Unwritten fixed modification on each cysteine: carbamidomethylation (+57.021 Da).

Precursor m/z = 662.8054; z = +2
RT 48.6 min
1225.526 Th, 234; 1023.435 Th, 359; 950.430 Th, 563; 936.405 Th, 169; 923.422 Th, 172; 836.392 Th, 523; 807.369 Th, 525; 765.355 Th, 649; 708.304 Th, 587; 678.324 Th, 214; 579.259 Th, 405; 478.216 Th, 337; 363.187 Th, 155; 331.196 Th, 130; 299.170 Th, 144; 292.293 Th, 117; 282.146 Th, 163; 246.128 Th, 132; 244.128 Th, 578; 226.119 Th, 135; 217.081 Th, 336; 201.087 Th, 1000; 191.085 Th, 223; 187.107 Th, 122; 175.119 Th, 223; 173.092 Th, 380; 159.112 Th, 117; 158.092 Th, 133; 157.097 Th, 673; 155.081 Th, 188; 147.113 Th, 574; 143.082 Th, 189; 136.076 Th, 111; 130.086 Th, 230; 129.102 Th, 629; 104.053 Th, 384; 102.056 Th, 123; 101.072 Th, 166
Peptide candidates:
1) VGSMNASVTDSEK (confidence 0.99)
Modified residues: none
Formula: C52H89N15O23S
Calculated monoisotopic mass: 1323.5976 Da
Intensity explained: 58%
Cleavages seen: 11 of 12
Protein: Uncharacterized protein (LOC100820094, I1KV97)
Residues: 718-730
Species: Glycine max
Precursor neutral mass: 1323.596 Da
Ions assigned: immonium E at 102.056; immonium M at 104.053; a2 at 129.102; y1-NH3 at 130.086; y1 at 147.113; b2 at 157.097; internal SV-CO at 159.112; internal SV at 187.107; internal TD at 217.081; b3-H2O at 226.119; b3 at 244.128; y3 at 363.187; y4 at 478.216; y5 at 579.259; y6 at 678.324; y7 at 765.355; y8 at 836.392; y9 at 950.430; y12 at 1225.526

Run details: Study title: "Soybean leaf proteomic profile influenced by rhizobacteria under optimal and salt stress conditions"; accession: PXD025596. The sample was taken from Glycine max. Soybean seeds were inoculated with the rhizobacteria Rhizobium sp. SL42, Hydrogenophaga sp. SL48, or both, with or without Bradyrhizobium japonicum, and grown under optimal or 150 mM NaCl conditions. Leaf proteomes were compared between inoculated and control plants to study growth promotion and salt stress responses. Experimental condition: material: leaf; setting: growth chamber, vermiculite; time: 28 days after planting. Digest: trypsin. Instrument of acquisition: Q Exactive HF.